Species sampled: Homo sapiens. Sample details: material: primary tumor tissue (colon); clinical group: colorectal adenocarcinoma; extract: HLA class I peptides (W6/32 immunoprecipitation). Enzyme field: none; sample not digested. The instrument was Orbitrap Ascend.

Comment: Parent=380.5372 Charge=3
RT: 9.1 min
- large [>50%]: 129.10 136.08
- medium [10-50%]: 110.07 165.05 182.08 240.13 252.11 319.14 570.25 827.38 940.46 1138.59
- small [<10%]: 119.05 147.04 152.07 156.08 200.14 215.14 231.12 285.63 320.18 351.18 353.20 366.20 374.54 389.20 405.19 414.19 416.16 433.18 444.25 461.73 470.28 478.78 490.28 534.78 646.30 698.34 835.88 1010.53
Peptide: AKIEKHNHY
How sure: high, 99%
Modified residues: none
Elemental formula: C51H78N16O14
Monoisotopic mass: 1138.5883 Da
Error: +1.3 ppm
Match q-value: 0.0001
Protein's organism: Homo sapiens
Annotation: 110.07 = H immonium | 136.08 = Y immonium | 182.08 = y1 | 200.14 = b2 | 252.11 = HN internal | 285.63 = y4++ | 319.14 = y2 | 405.19 = y6-H2O++ | 414.19 = y6++ | 416.16 = y3-NH3 | 433.18 = y3 | 534.78 = y8++ | 570.25 = y4 | 698.34 = y5 | 827.38 = y6 | 940.46 = y7